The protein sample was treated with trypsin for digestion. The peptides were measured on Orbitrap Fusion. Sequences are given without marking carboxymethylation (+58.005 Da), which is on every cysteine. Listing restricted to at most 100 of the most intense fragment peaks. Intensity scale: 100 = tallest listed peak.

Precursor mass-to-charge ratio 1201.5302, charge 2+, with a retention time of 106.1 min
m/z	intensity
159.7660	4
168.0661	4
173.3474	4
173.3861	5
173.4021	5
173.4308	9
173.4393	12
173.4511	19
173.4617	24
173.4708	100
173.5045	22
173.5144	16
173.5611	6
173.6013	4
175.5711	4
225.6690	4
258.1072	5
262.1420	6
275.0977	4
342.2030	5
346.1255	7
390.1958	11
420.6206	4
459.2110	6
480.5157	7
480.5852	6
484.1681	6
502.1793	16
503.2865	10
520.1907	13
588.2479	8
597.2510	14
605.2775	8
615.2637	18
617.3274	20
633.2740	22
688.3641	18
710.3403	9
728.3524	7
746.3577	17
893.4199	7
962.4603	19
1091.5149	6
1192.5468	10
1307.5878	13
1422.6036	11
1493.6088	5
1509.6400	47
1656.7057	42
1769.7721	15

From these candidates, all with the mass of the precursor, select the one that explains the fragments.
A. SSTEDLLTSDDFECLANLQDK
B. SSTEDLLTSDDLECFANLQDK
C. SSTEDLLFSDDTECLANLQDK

Option C, SSTEDLLFSDDTECLANLQDK. The b and y ion matches total 12 for A, 10 for B and 17 for C.

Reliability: very high, 99%
Labelled peaks:
m/z 258.1072: b3-H2O
m/z 262.1420: y2
m/z 342.2030: int(DLL)
m/z 346.1255: int(TED)
m/z 390.1958: y3
m/z 459.2110: int(TEDL)
m/z 502.1793: b5-H2O
m/z 503.2865: y4
m/z 520.1907: b5
m/z 605.2775: a6
m/z 615.2637: b6-H2O
m/z 617.3274: y5
m/z 633.2740: b6
m/z 688.3641: y6
m/z 728.3524: b7-H2O
m/z 746.3577: b7
m/z 893.4199: b8
m/z 962.4603: y8
m/z 1091.5149: y9
m/z 1192.5468: y10
m/z 1307.5878: y11
m/z 1422.6036: y12
m/z 1509.6400: y13
m/z 1656.7057: y14
m/z 1769.7721: y15